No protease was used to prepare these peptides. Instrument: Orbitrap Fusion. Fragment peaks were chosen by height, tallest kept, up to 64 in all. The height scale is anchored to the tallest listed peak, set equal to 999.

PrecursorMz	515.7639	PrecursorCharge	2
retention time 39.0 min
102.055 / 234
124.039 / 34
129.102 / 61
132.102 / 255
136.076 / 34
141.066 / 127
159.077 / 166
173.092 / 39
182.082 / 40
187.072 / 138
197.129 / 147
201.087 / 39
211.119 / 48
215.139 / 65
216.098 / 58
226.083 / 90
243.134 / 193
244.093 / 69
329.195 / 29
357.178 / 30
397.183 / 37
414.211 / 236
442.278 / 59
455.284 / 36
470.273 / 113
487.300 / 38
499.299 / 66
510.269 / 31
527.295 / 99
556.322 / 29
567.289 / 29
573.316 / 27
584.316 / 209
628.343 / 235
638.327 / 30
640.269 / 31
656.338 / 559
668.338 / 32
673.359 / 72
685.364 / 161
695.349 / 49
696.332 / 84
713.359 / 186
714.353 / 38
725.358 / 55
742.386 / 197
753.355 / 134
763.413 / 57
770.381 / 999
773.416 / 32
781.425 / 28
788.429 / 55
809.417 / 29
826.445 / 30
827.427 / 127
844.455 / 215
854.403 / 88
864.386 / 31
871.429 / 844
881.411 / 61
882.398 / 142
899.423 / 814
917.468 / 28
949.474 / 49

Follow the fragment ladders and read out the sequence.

Converting the precursor at m/z 515.7639 (2+) to neutral mass gives 1029.513 Da.

Reading the y ions from the C-terminus, with water plus a proton (19.018) as the start:
y1 132.102: +113.084 = L/I
y(n) 773.416: +641.314 = a gap that this step does not resolve
y(n) 844.455: +71.039 = A
From the last y ion to the whole peptide (MH+): 186.07 = a mass that would fit W, or A + D, or E + G

Take a proton (1.007) as the start and read the b series from the N-terminus:
b(n) 187.072: +186.065 = a mass that would fit W, or A + D, or E + G
b(n) 414.211: +227.139 = a mass that would fit A + R, or L/I + N, or Q + V
b(n) 527.295: +113.084 = L/I
b(n) 656.338: +129.043 = E
b(n) 770.381: +114.043 = N
b(n) 899.423: +129.042 = E
The whole peptide (MH+ - H2O) lies 113.09 above the last b ion, matching L/I

Between the cleavages of b 414.211 and y 773.416, by the precursor mass: 156.10 = R

Sequence with mass gaps: {186.065}ARLENEL. Each L may be isoleucine.

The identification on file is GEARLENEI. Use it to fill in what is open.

186.065: GE, 186.064 by calculation
The peptide's calculated mass is 1029.509 Da.

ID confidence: firm
Peak annotations: 132.102 [y1], 773.416 [y6], 844.455 [y7], 187.072 [b2], 414.211 [b4], 527.295 [b5], 656.338 [b6], 770.381 [b7], 899.423 [b8], 243.134 [y2-H2O], 357.178 [y3-H2O], 826.445 [y7-H2O], 827.427 [y7-NH3], 397.183 [b4-NH3], 510.269 [b5-NH3], 638.327 [b6-H2O], 753.355 [b7-NH3], 881.411 [b8-H2O], 882.398 [b8-NH3], 159.077 [a2], 499.299 [a5], 628.343 [a6], 742.386 [a7], 871.429 [a8], 173.092 [internal EA-CO], 201.087 [internal EA], 216.098 [internal EN-CO], 226.083 [internal EN-H2O], 244.093 [internal EN], 470.273 [internal EARL], 102.055 [immonium E]